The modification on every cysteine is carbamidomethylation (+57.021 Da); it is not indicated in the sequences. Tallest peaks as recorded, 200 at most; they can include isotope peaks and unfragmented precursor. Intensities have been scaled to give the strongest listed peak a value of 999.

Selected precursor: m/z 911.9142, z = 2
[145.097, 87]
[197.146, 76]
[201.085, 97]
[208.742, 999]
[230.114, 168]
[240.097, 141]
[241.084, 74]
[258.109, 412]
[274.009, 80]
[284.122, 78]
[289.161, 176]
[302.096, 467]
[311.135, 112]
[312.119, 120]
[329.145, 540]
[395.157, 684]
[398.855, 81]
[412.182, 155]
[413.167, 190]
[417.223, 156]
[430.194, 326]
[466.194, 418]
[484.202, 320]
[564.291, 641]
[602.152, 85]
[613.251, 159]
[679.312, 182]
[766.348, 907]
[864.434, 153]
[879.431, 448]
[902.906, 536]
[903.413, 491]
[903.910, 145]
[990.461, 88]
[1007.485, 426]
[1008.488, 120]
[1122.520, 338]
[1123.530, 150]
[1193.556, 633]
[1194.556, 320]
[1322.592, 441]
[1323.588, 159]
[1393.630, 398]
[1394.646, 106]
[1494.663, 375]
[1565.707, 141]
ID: QEATAEADQLSDFQNR - 0.99
Calculated monoisotopic mass: 1821.8129 Da | Bond coverage: 13 of 15 | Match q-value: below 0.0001 | Order not fixed by the main ion series: Q1-E2, N15-R16
Assignments:
766.348	y6
564.291	y4
1193.556	y10
329.145	b3
902.906	precursor-H2O 2+
903.413	precursor-H2O 2+ M+1
879.431	y7
1322.592	y11
1007.485	y8
258.109	b2
1393.630	y12
1494.663	y13
1122.520	y9
430.194	b4
484.202	b5-NH3
1194.556	y10 M+1
413.167	b4-NH3
679.312	y5
289.161	y2
230.114	a2
613.251	b6-NH3
1323.588	y11 M+1
417.223	y3
412.182	b4-H2O
1123.530	y9 M+1
903.910	precursor-H2O 2+ M+2
1565.707	y14
240.097	b2-H2O
1008.488	y8 M+1
312.119	b3-NH3
311.135	b3-H2O
201.085	int EA
990.461	y8-NH3
241.084	b2-NH3

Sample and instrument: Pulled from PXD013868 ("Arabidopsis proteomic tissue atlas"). The biological source of the sample is Arabidopsis thaliana. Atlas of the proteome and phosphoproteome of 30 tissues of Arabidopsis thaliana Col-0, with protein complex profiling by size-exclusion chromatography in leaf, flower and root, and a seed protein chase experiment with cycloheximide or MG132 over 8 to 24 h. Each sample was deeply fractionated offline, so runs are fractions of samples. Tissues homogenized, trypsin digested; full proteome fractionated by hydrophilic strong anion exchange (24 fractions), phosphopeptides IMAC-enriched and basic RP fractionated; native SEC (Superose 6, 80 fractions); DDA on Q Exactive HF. The sample: strain: Columbia-0; genotype: wild type. Digestion enzyme: trypsin. Spectra were recorded on Q Exactive HF using HCD fragmentation.